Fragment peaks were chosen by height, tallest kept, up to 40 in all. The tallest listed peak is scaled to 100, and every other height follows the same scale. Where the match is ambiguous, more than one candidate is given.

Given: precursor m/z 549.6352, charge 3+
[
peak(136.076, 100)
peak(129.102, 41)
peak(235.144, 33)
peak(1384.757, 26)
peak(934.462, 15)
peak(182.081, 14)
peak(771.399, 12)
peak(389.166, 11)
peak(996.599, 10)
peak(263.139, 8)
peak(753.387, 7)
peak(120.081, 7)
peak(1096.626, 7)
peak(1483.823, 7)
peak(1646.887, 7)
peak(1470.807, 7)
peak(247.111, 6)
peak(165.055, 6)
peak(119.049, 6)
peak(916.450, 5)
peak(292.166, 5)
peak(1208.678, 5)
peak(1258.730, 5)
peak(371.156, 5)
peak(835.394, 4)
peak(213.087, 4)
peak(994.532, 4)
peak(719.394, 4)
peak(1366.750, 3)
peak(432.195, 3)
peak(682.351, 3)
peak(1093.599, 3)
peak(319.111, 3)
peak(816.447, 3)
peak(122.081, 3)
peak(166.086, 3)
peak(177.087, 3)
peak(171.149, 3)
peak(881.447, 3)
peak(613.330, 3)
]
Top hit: YVYKVLKQVHPDTG (very strong)
Modified residues: none
Molecular formula: C77H119N19O21
Theoretical neutral mass: 1645.8828 Da
Error: +0.6 ppm
Explained intensity: 57%
Bond coverage: 7 of 13
Observed mass: 1645.884 Da
Explained peaks:
* 136.076 = imm Y
* 177.087 = y2
* 213.087 = int PD
* 235.144 = a2
* 263.139 = b2
* 292.166 = int YK
* 371.156 = y4-H2O
* 389.166 = y4
* 881.447 = y8
* 994.532 = y9
* 1093.599 = y10
* 1258.730 = b10
* 1366.750 = y12-H2O
* 1384.757 = y12
* 1470.807 = b12
* 1483.823 = y13
* 1646.887 = prec

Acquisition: The study covers Homo sapiens and Human immunodeficiency virus 1. Sample details: strain: CD4.221-C*12:02; material: B lymphoblastoid cells; treatment: HIV-1 NL4-3 PolV472A infection; genotype: virus Pol V472A mutant; time: 3 days post infection; extract: HLA class I peptides (W6/32 immunoprecipitation); fraction: odd fraction pool. Was there a digestion step? No, the peptides were measured without protease treatment. Recorded on Q Exactive HF.